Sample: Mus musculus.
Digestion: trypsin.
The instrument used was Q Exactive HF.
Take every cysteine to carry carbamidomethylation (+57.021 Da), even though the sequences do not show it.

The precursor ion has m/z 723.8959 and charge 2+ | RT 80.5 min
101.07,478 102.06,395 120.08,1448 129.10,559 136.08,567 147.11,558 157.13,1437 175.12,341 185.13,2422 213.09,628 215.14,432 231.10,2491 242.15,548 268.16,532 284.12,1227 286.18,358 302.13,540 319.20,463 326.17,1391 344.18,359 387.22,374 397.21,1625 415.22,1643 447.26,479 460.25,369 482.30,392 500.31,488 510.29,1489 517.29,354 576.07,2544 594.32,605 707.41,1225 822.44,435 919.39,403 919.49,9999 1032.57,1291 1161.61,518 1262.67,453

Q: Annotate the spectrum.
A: 919.49 y8, 231.10 internal-TE, 185.13 b2, 415.22 b4, 397.21 b4-H2O, 510.29 b5-H2O, 120.08 immonium F, 157.13 a2, 326.17 internal-LPD, 1032.57 y9, 284.12 internal-ATE-H2O, 707.41 y6, 213.09 internal-PD, 594.32 y5, 129.10 y1-H2O, 147.11 y1, 302.13 internal-ATE, 268.16 b3-H2O, 1161.61 y10, 447.26 y4, 101.07 immonium Q, 319.20 y3, 1262.67 y11, 822.44 y7, 102.06 immonium E, 387.22 a4, 460.25 y8(2+), 344.18 internal-TEL, 286.18 b3

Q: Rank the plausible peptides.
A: LATELPDLFQTAK
Match confidence: confident

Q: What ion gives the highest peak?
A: What appears at m/z 919.49 is y8, namely the last 8 residues (PDLFQTAK), charge 1+.